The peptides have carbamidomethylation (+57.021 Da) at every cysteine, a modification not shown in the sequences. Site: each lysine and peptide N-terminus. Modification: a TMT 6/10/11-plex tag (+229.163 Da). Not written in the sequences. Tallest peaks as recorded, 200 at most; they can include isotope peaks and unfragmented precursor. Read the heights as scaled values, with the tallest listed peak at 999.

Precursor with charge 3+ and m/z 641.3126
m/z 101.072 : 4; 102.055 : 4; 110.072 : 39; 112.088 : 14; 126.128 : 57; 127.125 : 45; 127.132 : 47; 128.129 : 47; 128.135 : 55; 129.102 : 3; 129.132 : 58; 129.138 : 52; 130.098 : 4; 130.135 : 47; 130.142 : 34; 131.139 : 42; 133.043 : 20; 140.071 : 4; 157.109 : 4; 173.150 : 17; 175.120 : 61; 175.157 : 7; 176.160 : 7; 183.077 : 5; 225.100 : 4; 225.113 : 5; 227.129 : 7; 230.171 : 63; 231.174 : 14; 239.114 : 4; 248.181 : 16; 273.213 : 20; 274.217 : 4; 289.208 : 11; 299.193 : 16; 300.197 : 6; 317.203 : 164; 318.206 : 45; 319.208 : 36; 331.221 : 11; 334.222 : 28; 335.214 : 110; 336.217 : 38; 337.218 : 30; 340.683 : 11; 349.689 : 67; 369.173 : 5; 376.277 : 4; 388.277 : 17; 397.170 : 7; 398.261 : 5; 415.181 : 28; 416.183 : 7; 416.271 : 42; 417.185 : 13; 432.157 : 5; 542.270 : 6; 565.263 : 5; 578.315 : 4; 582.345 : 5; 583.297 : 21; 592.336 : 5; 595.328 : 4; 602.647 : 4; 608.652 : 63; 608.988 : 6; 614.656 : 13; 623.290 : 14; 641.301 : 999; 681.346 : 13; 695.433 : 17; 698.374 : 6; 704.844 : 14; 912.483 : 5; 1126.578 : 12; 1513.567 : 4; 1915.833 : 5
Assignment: SVPS[Phospho]LCGVDHTERR (confidence 0.99)
Monoisotopic mass: 1920.9080 Da | From protein: Protein kinase C gamma type (Prkcg, P63318) | Position in protein: 145-158 | Neutral mass: 1920.916 Da | Residues the ladder does not order: P3-L5, C6-D9, H10-E12
Identified fragments: 102.055 -> Imm-E, 110.072 -> Imm-H, 112.088 -> Imm-R-NH3, 126.128 -> reporter, 127.125 -> reporter, 127.132 -> reporter, 128.129 -> reporter, 128.135 -> reporter, 129.132 -> reporter, 129.138 -> reporter, 130.135 -> reporter, 130.142 -> reporter, 131.139 -> reporter, 133.043 -> Imm-C(cam), 157.109 -> y1-H2O, 175.120 -> y1, 230.171 -> cleaved tag, 231.174 -> cleaved tag isotope, 239.114 -> internal HT, 289.208 -> a1, 317.203 -> b1, 318.206 -> b1 isotope, 331.221 -> y2, 340.683 -> y5-H2O++, 349.689 -> y5++, 388.277 -> a2, 398.261 -> b2-H2O, 416.271 -> b2, 432.157 -> internal CGVD, 565.263 -> y9++, 582.345 -> b4-H3PO4, 608.652 -> precursor-H3PO4+++, 608.988 -> precursor-H3PO4+++ isotope, 681.346 -> y5-NH3, 695.433 -> b5-H3PO4, 698.374 -> y5, 704.844 -> y12-H3PO4++, 1126.578 -> b9-H3PO4

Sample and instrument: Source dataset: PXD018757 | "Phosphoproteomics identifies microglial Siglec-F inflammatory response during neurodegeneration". Taxonomy: Mus musculus. Sample conditions: method: TMT labelled, phosphopeptide enrichment, LC-MS/MS. Digestion of the proteins employed trypsin. Fragmentation used: HCD.